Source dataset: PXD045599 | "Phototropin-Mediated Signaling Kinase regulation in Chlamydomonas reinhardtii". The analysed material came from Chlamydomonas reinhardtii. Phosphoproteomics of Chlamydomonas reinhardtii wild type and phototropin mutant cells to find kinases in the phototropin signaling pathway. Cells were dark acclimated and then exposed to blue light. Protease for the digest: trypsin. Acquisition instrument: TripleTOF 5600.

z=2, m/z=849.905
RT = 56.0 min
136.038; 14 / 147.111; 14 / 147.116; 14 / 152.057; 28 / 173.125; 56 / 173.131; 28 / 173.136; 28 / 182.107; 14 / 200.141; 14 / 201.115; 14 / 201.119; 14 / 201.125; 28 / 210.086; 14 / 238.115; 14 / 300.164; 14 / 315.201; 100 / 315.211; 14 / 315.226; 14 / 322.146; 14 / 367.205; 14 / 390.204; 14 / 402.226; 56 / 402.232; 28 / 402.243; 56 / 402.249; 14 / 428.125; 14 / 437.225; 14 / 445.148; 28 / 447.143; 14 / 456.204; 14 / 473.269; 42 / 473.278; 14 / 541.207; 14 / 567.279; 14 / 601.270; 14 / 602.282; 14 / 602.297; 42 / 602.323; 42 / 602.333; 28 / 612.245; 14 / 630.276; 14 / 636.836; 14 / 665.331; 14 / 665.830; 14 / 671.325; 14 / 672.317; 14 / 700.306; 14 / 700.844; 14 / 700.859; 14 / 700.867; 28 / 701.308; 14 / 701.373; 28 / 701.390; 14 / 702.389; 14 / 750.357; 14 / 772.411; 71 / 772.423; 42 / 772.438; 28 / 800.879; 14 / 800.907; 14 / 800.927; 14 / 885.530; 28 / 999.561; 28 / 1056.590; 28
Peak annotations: 147.111 [y1 +K], 315.201 [y3 +PA], 402.232 [y4 +S], 473.269 [y5 +A], 602.323 [y6 +E], 701.390 [y7 +V], 772.423 [y8 +A], 999.561 [y10 +NL], 602.297 [y12²⁺ +M[+15.9949]G], 201.125 [b2 +SL], 200.141 [y2-H2O], 665.331 [y14-H3PO4²⁺], 700.844 [y15-H3PO4²⁺], 173.131 [a2], 800.907 [precursor-H3PO4²⁺], 665.830 [y14-H3PO4²⁺+i]
Peptide call: SLAGS[+79.9663]M[+15.9949]GNLAVEASPAK
Chance of being right: 99%
Could also be: none
Modified residues: phosphorylation on S5 and oxidation on M6
Molecular formula: C67H116N19O28PS
Theoretical neutral mass: 1697.7696 Da
Intensity explained: 33%
Backbone bonds with an ion: 10 of 16
Protein match: CTP synthase (CHLRE_09g406050v5, A0A2K3DF88)
Protein positions: 573-589
Protein's organism: Chlamydomonas reinhardtii
Order taken from the database: S1-L2, A3-S5, M6-G7, N8-L9, P15-A16